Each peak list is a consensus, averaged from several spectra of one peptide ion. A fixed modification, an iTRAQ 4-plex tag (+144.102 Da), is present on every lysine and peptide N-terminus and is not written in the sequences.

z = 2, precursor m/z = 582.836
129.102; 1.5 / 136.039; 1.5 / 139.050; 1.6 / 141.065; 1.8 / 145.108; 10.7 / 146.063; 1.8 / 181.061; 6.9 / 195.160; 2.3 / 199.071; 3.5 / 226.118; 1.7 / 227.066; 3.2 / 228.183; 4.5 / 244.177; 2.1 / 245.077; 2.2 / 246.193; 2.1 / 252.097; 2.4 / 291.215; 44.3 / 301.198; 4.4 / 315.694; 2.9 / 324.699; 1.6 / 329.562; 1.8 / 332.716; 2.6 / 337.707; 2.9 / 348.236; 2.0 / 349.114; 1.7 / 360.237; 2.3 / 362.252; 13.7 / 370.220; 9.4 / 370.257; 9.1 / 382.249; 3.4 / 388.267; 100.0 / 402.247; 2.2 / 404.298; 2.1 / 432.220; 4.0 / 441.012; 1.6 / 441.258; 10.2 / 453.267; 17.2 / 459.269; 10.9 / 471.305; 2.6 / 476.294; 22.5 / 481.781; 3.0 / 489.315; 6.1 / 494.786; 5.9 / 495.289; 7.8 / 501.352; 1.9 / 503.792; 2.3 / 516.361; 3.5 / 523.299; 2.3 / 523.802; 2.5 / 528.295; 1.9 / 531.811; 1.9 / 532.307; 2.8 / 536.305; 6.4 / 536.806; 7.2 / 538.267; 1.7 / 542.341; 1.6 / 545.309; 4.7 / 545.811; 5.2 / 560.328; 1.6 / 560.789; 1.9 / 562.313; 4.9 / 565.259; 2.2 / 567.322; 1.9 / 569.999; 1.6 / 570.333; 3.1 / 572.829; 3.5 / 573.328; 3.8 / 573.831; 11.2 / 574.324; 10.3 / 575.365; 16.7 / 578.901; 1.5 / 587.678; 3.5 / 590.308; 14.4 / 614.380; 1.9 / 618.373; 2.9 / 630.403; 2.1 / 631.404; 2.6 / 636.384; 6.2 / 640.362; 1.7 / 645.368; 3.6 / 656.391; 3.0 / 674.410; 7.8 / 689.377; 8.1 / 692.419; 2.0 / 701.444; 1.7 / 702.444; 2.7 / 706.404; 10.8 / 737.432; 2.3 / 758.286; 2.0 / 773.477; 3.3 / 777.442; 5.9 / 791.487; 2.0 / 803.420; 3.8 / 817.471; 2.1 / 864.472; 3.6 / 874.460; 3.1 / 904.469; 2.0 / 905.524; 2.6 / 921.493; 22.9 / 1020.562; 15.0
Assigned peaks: 291.215 -> y1 | 362.252 -> y2 | 476.294 -> y3 | 575.365 -> y4 | 706.404 -> y5 | 777.442 -> y6 | 864.472 -> y7 | 921.493 -> y8 | 244.177 -> b1 | 301.198 -> b2 | 459.269 -> b4 | 590.308 -> b5 | 689.377 -> b6 | 803.420 -> b7 | 874.460 -> b8 | 904.469 -> y8-NH3 | 370.220 -> b3-H2O | 441.258 -> b4-H2O | 360.237 -> a3 | 562.313 -> a5 | 573.831 -> precursor-H2O++ | 574.324 -> precursor-NH3++ | 145.108 -> intact tag
Leading candidate: VGSAMVNAK - confident
Molecular formula: C44[13C]6H89N13[15N]2O14S
Order taken from the database: none

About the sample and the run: The sample analysed here came from Plasmodium falciparum. Tandem mass spectra were obtained by HCD.